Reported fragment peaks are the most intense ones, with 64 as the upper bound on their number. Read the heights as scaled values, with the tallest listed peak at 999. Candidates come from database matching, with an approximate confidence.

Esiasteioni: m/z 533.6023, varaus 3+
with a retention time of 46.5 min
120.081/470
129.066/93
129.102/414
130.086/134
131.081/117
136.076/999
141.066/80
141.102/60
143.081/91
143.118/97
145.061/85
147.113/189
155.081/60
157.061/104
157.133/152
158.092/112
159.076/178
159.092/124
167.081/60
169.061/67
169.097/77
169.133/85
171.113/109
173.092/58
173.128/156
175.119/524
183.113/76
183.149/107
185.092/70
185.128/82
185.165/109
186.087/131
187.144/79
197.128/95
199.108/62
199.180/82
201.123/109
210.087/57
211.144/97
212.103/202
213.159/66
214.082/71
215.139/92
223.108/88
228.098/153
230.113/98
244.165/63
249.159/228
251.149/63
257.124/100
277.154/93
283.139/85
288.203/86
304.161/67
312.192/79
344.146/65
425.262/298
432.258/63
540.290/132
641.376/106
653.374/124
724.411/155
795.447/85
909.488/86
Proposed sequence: GSSSAASAANAAIDHIR
Estimated confidence: confident, 99%
Molecular formula: C64H107N23O25
Precursor mass error: +2.6 ppm
Bond coverage: 9 of 16
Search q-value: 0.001
Source protein: Malate dehydrogenase (mdh, R4Z1M3)
Protein positions: 236-252
Precursor neutral mass: 1597.785 Da
Peak labels:
120.081/470 [unknown]
129.066/93 [unknown]
129.102/414 [unknown]
130.086/134 [unknown]
131.081/117 [unknown]
136.076/999 [unknown]
141.066/80 [unknown]
141.102/60 [unknown]
143.081/91 [unknown]
143.118/97 [unknown]
145.061/85 [b2]
147.113/189 [unknown]
155.081/60 [unknown]
157.061/104 [unknown]
157.133/152 [unknown]
158.092/112 [y1-NH3]
159.076/178 [unknown]
159.092/124 [unknown]
167.081/60 [unknown]
169.061/67 [unknown]
169.097/77 [unknown]
169.133/85 [unknown]
171.113/109 [unknown]
173.092/58 [unknown]
173.128/156 [unknown]
175.119/524 [y1]
183.113/76 [unknown]
183.149/107 [unknown]
185.092/70 [unknown]
185.128/82 [unknown]
185.165/109 [unknown]
186.087/131 [unknown]
187.144/79 [unknown]
197.128/95 [unknown]
199.108/62 [unknown]
199.180/82 [unknown]
201.123/109 [unknown]
210.087/57 [unknown]
211.144/97 [unknown]
212.103/202 [int(SAA-H2O)]
213.159/66 [unknown]
214.082/71 [b3-H2O]
215.139/92 [unknown]
223.108/88 [unknown]
228.098/153 [unknown]
230.113/98 [int(SAA)]
244.165/63 [unknown]
249.159/228 [unknown]
251.149/63 [unknown]
257.124/100 [int(AAN)]
277.154/93 [unknown]
283.139/85 [unknown]
288.203/86 [y2]
304.161/67 [unknown]
312.192/79 [unknown]
344.146/65 [unknown]
425.262/298 [y3]
432.258/63 [unknown]
540.290/132 [y4]
641.376/106 [unknown]
653.374/124 [y5]
724.411/155 [y6]
795.447/85 [y7]
909.488/86 [y8]

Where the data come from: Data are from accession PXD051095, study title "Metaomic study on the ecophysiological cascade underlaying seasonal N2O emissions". Long-term metaproteomics, resolved with metagenomes, was combined with ex situ kinetic tests to study the ecophysiology of a nitrous oxide (N2O)-emitting wastewater treatment plant community across seasons. The aim was to find the environmental and operational triggers of nitrification imbalance that lead to N2O emissions. Runs are activated sludge biomass samples collected over time. Sample conditions: organism: wastewater treatment plant microbial community; extract: total protein, tryptic peptides. The peptides result from digestion with trypsin. Spectra were acquired by HCD fragmentation; the instrument was Q Exactive Plus.